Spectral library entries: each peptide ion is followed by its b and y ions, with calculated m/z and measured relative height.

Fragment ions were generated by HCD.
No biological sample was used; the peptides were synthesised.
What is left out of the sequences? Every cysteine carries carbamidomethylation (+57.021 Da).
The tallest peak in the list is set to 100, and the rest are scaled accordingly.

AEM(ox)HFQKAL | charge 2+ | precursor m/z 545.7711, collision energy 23
| 132.102 | 4 | <y1>
| 201.087 | 5 | <b2>
| 203.139 | 17 | <y2>
| 331.234 | 10 | <y3>
| 348.122 | 3 | <b3>
| 444.705 | 22 | <b7++>
| 445.731 | 22 | <y7++>
| 459.293 | 5 | <y4>
| 480.224 | 100 | <b8++>
| 485.181 | 5 | <b4>
| 606.361 | 5 | <y5>
| 632.250 | 9 | <b5>
| 743.420 | 10 | <y6>
| 760.308 | 19 | <b6>
| 888.403 | 15 | <b7>
| 890.455 | 3 | <y7>
| 959.440 | 3 | <b8>

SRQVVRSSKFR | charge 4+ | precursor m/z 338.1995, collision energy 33
| 175.119 | 70 | <y1>
| 244.140 | 32 | <b2>
| 322.187 | 100 | <y2>
| 363.722 | 12 | <b6++>
| 372.199 | 21 | <b3>
| 390.727 | 11 | <y6++>
| 407.238 | 4 | <b7++>
| 440.262 | 28 | <y7++>
| 450.282 | 7 | <y3>
| 450.754 | 11 | <b8++>
| 471.267 | 8 | <b4>
| 489.796 | 4 | <y8++>
| 537.314 | 4 | <y4>
| 570.336 | 6 | <b5>
| 624.346 | 14 | <y5>

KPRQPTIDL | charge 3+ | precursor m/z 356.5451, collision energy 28
| 132.102 | 69 | <y1>
| 226.155 | 5 | <b2>
| 247.129 | 19 | <y2>
| 304.187 | 8 | <b5++>
| 354.711 | 78 | <b6++>
| 382.256 | 2 | <b3>
| 411.253 | 45 | <b7++>
| 461.261 | 3 | <y4>
| 468.767 | 100 | <b8++>
| 510.315 | 11 | <b4>
| 607.367 | 2 | <b5>
| 708.415 | 11 | <b6>

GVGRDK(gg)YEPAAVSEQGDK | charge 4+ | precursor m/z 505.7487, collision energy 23
| 147.113 | 2 | <y1>
| 157.097 | 1 | <b2>
| 319.161 | 5 | <y3>
| 332.151 | 11 | <y6++>
| 381.685 | 6 | <y7++>
| 396.532 | 1 | <b10+++>
| 417.204 | 1 | <y8++>
| 420.211 | 3 | <b11+++>
| 445.728 | 1 | <b7++>
| 447.220 | 9 | <y4>
| 482.244 | 3 | <b13+++>
| 501.249 | 10 | <y10++>
| 510.249 | 5 | <b8++>
| 558.775 | 3 | <b9++>
| 576.262 | 11 | <y5>
| 594.294 | 20 | <b10++>
| 621.966 | 2 | <y16+++>
| 629.812 | 100 | <b11++>
| 663.294 | 58 | <y6>
| 679.347 | 21 | <b12++>
| 722.863 | 4 | <b13++>
| 762.363 | 8 | <y7>
| 833.400 | 3 | <y8>
| 1019.490 | 3 | <b8>

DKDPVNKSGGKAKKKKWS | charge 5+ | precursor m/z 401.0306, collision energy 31
| 106.050 | 17 | <y1>
| 244.129 | 57 | <b2>
| 292.129 | 19 | <y2>
| 338.711 | 6 | <y5++>
| 354.226 | 4 | <y9+++>
| 359.156 | 100 | <b3>
| 373.233 | 6 | <y10+++>
| 402.244 | 12 | <y11+++>
| 402.758 | 6 | <y6++>
| 420.224 | 19 | <y3>
| 438.277 | 16 | <y7++>
| 444.942 | 11 | <y12+++>
| 456.209 | 48 | <b4>
| 482.956 | 45 | <y13+++>
| 502.324 | 4 | <y8++>
| 515.979 | 12 | <y14+++>
| 530.835 | 10 | <y9++>
| 548.319 | 21 | <y4>
| 555.277 | 5 | <b5>
| 559.346 | 44 | <y10++>
| 602.862 | 95 | <y11++>
| 666.909 | 12 | <y12++>
| 676.414 | 13 | <y5>
| 804.509 | 6 | <y6>
| 875.546 | 4 | <y7>

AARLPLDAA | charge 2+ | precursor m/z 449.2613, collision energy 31
| 143.081 | 3 | <b2>
| 161.092 | 21 | <y2>
| 255.163 | 24 | <b5++>
| 299.183 | 12 | <b3>
| 311.705 | 3 | <b6++>
| 369.219 | 11 | <b7++>
| 404.737 | 3 | <b8++>
| 412.267 | 18 | <b4>
| 413.743 | 1 | <y8++>
| 509.319 | 2 | <b5>
| 599.340 | 2 | <y6>
| 622.404 | 20 | <b6>
| 737.430 | 100 | <b7>
| 755.441 | 2 | <y7>
| 808.468 | 11 | <b8>

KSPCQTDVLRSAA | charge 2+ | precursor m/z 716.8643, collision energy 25
| 216.134 | 8 | <b2>
| 404.225 | 3 | <y4>
| 517.309 | 4 | <y5>
| 560.774 | 3 | <y10++>
| 593.306 | 5 | <b10++>
| 601.276 | 2 | <b5>
| 609.301 | 100 | <y11++>
| 616.378 | 11 | <y6>
| 636.822 | 2 | <b11++>
| 652.817 | 27 | <y12++>
| 672.340 | 9 | <b12++>
| 702.324 | 1 | <b6>
| 731.405 | 5 | <y7>
| 817.351 | 5 | <b7>
| 832.452 | 6 | <y8>
| 960.511 | 5 | <y9>
| 1120.542 | 3 | <y10>
| 1217.594 | 13 | <y11>
| 1304.626 | 5 | <y12>

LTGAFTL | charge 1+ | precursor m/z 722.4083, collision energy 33
| 215.139 | 56 | <b2>
| 233.150 | 69 | <y2>
| 272.160 | 43 | <b3>
| 343.198 | 100 | <b4>
| 380.218 | 23 | <y3>
| 490.266 | 63 | <b5>
| 591.314 | 29 | <b6>
| 609.324 | 11 | <y6>

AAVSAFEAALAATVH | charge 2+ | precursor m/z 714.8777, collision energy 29
| 143.081 | 50 | <b2>
| 156.077 | 79 | <y1>
| 242.150 | 69 | <b3>
| 255.145 | 33 | <y2>
| 329.182 | 49 | <b4>
| 356.193 | 58 | <y3>
| 377.216 | 5 | <y8++>
| 400.219 | 42 | <b5>
| 427.230 | 74 | <y4>
| 498.267 | 86 | <y5>
| 515.272 | 8 | <y10++>
| 547.287 | 17 | <b6>
| 611.351 | 60 | <y6>
| 643.841 | 3 | <y13++>
| 676.330 | 16 | <b7>
| 682.388 | 67 | <y7>
| 747.367 | 13 | <b8>
| 753.425 | 80 | <y8>
| 818.404 | 13 | <b9>
| 882.468 | 74 | <y9>
| 931.488 | 6 | <b10>
| 1002.525 | 3 | <b11>
| 1029.536 | 100 | <y10>
| 1100.573 | 34 | <y11>
| 1187.605 | 62 | <y12>
| 1286.674 | 5 | <y13>

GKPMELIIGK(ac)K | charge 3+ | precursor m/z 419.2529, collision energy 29
| 147.113 | 8 | <y1>
| 186.124 | 10 | <b2>
| 244.166 | 8 | <y4++>
| 317.218 | 15 | <y2>
| 328.675 | 2 | <b6++>
| 374.240 | 72 | <y3>
| 414.217 | 3 | <b4>
| 487.324 | 100 | <y4>
| 535.818 | 2 | <y9++>
| 543.260 | 18 | <b5>
| 600.408 | 19 | <y5>
| 656.344 | 35 | <b6>
| 713.492 | 3 | <y6>
| 769.428 | 10 | <b7>
| 842.535 | 2 | <y7>
| 973.575 | 1 | <y8>

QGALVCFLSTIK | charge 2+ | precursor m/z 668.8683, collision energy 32
| 147.113 | 19 | <y1>
| 186.087 | 23 | <b2>
| 257.124 | 45 | <b3>
| 260.197 | 10 | <y2>
| 361.245 | 13 | <y3>
| 370.208 | 10 | <b4>
| 434.733 | 5 | <y7++>
| 448.277 | 31 | <y4>
| 469.277 | 4 | <b5>
| 484.268 | 3 | <y8++>
| 561.361 | 16 | <y5>
| 708.429 | 24 | <y6>
| 776.376 | 1 | <b7>
| 868.460 | 100 | <y7>
| 967.528 | 51 | <y8>
| 1080.612 | 20 | <y9>
| 1151.649 | 10 | <y10>
| 1208.671 | 8 | <y11>

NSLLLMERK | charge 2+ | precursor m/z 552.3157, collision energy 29
| 147.113 | 6 | <y1>
| 202.082 | 36 | <b2>
| 303.214 | 14 | <y2>
| 315.166 | 63 | <b3>
| 338.694 | 1 | <y5++>
| 395.236 | 9 | <y6++>
| 428.250 | 21 | <b4>
| 432.257 | 11 | <y3>
| 451.778 | 24 | <y7++>
| 495.294 | 22 | <y8++>
| 541.334 | 4 | <b5>
| 563.297 | 56 | <y4>
| 676.381 | 100 | <y5>
| 789.465 | 99 | <y6>
| 902.549 | 30 | <y7>
| 957.519 | 5 | <b8>
| 989.581 | 4 | <y8>

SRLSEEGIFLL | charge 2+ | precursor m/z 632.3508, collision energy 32
| 132.102 | 7 | <y1>
| 245.186 | 24 | <y2>
| 380.185 | 4 | <b7++>
| 392.254 | 2 | <y3>
| 436.727 | 6 | <b8++>
| 510.261 | 4 | <b9++>
| 573.299 | 3 | <b5>
| 702.342 | 6 | <b6>
| 759.363 | 32 | <b7>
| 872.447 | 90 | <b8>
| 1019.516 | 100 | <b9>
| 1132.600 | 11 | <b10>